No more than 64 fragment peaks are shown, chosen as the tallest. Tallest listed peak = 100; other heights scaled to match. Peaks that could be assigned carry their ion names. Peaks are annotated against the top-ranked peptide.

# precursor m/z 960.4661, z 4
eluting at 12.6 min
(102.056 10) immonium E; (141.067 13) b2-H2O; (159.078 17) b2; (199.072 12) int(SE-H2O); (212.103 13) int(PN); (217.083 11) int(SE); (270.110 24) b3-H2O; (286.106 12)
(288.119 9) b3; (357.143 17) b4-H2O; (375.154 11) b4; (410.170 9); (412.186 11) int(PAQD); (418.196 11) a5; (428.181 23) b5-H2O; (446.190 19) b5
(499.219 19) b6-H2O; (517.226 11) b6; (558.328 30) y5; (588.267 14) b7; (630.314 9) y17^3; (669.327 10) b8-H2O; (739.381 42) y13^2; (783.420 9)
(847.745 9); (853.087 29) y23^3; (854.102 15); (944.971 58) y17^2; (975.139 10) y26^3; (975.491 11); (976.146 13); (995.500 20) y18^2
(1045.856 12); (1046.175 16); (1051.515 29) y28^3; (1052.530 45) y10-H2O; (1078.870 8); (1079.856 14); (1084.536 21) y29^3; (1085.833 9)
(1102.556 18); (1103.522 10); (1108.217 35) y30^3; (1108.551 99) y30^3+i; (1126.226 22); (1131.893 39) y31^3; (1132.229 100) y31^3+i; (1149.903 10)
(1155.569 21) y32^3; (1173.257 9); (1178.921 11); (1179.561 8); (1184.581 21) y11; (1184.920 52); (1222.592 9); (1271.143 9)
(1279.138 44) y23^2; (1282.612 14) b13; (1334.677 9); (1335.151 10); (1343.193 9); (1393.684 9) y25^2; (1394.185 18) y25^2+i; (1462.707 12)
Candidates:
- ASESAAAVTQHTQPNQDLTPAQDHRNEGTPQPLNSK | fairly confident, 90%
Chemical formula: C158H252N52O60
Monoisotopic mass: 3837.8266 Da
Error: +2.3 ppm
Cleavages seen: 15 of 35
Residues whose order the peaks leave open: A1-S2, T9-Q10, T12-Q13, P14-L18, P20-D23, H24-R25, N26-Q31, P32-K36

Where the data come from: The sample originates from Acididesulfobacillus acetoxydans. Sample conditions: strain: DSM 29876; material: cells; medium: anoxic basal medium with glycerol and yeast extract; time: mid-exponential phase; treatment: nitrate as electron acceptor (20 mM nitrate). Digested with trypsin. Fragmentation by HCD; spectra measured on Orbitrap Exploris 480.